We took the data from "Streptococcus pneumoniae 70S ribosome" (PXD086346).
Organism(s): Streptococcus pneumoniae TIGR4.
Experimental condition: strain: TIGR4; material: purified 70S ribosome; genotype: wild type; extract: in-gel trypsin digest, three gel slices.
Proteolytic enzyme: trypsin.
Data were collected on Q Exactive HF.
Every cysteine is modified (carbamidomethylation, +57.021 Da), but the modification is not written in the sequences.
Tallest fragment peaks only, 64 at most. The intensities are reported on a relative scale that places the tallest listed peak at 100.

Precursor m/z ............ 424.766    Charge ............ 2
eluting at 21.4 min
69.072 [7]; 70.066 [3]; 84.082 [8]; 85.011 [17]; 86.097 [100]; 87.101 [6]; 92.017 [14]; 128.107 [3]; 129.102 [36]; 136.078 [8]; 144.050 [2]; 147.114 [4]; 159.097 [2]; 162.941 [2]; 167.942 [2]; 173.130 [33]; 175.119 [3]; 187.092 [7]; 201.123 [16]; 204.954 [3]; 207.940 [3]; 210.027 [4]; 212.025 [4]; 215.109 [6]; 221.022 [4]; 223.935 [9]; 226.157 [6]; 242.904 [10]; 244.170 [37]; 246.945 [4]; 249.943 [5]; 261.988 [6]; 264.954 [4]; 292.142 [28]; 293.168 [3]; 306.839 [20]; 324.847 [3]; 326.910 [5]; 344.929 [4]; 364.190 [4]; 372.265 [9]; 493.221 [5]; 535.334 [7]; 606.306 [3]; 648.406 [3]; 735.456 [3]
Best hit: ISIYKPK
Posterior probability: 98%
Theoretical neutral mass: 847.5167 Da | Bond coverage: 6 of 6 | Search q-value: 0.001 | Protein: Serine/threonine-protein kinase StkP (stkP, Q97PA9) | Protein positions: 647-653 | Organism: Streptococcus pneumoniae | Neutral mass: 847.517 Da
Ion assignments:
  70.066 imm(P)
  84.082 imm(K-NH3)
  86.097 imm(L/I)
  87.101 imm(L/I) 13C
  129.102 y1-H2O
  136.078 imm(Y)
  147.114 y1
  173.130 a2
  201.123 b2
  226.157 y2-H2O
  244.170 y2
  364.190 int. SIY
  372.265 y3
  535.334 y4
  648.406 y5
  735.456 y6